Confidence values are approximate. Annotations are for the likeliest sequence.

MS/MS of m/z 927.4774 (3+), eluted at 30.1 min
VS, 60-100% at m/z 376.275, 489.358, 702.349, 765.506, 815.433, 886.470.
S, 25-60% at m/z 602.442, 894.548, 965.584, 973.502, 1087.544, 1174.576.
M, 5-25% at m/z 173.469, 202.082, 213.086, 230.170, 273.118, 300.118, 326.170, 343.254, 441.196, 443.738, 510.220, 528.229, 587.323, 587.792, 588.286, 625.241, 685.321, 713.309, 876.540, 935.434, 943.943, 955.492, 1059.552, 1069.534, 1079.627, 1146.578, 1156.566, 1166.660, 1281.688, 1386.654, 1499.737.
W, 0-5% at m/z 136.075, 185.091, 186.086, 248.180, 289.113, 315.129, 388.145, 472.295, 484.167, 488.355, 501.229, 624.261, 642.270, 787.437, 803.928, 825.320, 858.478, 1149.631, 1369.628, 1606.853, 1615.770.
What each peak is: y1 +K[TMT6plex] at 376.275; y2 +L at 489.358; y3 +I at 602.442; y4 +Y at 765.506; y5 +E at 894.548; y6 +A at 965.584; y7 +N at 1079.627; y8 +S at 1166.660; y9 +D at 1281.688; y12 +PDL at 1606.853; y12^2 at 803.928; b1 +[TMT6plex]-L at 343.254; b2 +E at 472.295; b3 +D at 587.323; b4 +D at 702.349; b5 +I at 815.433; b6 +A at 886.470; b7 +S at 973.502; b8 +N at 1087.544; b9 +S at 1174.576; b11 +PD at 1386.654; b12 +L at 1499.737; y5-H2O at 876.540; y8-NH3 at 1149.631; b7-H2O at 955.492; b8-H2O at 1069.534; b9-H2O at 1156.566; b11-NH3 at 1369.628; a5 at 787.437; a6 at 858.478; a8 at 1059.552; a9 at 1146.578; int(SP) at 185.091; int(NA) at 186.086; int(SN) at 202.082; int(PD) at 213.086; int(ASN) at 273.118; int(SNS) at 289.113; int(SPD) at 300.118; int(NAE) at 315.129; int(PDL) at 326.170; int(DSNA) at 388.145; int(PDLD) at 441.196; int(PDLDS) at 528.229; int(PDLDSN) at 642.270; imm Y at 136.075; tag ion at 230.170
Peptide matches: {"[TMT6plex]-LEDDIASNSPDLDSNAEYILK[TMT6plex]": "99%"}
Mods: a TMT 6/10/11-plex tag on the N-terminus and a TMT 6/10/11-plex tag on K21; Molecular formula: C115[13C]8H196N26[15N]2O44; Calculated monoisotopic mass: 2779.4169 Da; Precursor error: -2.4 ppm; Intensity explained: 91%; Bond coverage: 19 of 20; Protein's organism: Chaetomium thermophilum; Measured neutral mass: 2779.410 Da; Order taken from the database: P10-D11

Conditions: Organism of origin: Thermochaetoides thermophila. The sample: strain: CGMCC 3.17990; material: mycelium; medium: CCM medium; time: 3 days growth; temperature: 30, 50 and 55 °C mixed in one TMT set; fraction: 5. Peptides were produced with trypsin as the protease. Instrument: Q Exactive Plus (fragmentation by HCD).